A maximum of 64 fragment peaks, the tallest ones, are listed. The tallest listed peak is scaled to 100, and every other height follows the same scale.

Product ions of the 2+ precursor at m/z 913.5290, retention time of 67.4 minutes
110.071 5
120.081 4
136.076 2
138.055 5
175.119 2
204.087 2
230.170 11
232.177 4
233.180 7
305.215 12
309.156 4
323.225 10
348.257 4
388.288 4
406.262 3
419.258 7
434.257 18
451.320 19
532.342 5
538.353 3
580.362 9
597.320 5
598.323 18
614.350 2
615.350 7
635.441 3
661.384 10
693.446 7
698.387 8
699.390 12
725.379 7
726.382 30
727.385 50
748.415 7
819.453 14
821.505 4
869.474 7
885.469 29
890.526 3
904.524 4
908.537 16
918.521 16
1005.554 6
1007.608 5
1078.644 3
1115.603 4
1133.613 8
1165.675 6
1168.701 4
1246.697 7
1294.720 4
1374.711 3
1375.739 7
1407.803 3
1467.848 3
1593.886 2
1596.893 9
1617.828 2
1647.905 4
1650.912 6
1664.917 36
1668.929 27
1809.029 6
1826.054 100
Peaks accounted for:
ion	m/z
cleaved tag	305.215
b_1	419.258
y_1	451.320
b_2	532.342
y_2	580.362
b_3	661.384
y_3	693.446
b_4	748.415
b_5	819.453
y_4	821.505
y_5-18	890.526
precursor-18(2+)	904.524
y_5	908.537
b_6	918.521
b_7	1005.554
y_6	1007.608
y_7	1078.644
b_8-18	1115.603
b_8	1133.613
y_8	1165.675
b_9	1246.697
y_9	1294.720
b_10	1375.739
y_10	1407.803
precursor	1826.054
Candidates, best first:
1. [TMTpro]-NLESAVSQIEK[TMTpro] [almost certain, 99%]
Monoisotopic mass: 1825.0442 Da; Backbone bonds with an ion: 10 of 10; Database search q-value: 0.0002; Protein's organism: Rattus norvegicus; Residues whose order the peaks leave open: none

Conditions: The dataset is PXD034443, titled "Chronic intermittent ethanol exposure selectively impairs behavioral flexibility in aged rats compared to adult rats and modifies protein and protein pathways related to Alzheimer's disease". The sample was obtained from Rattus norvegicus. Conditions of this sample: material: hippocampus; time: aged (70 weeks old at start); tmt mix: ethanol gavage and water gavage rats; fraction: 24. Enzymatic digestion was performed using trypsin. MS used: Q Exactive HF.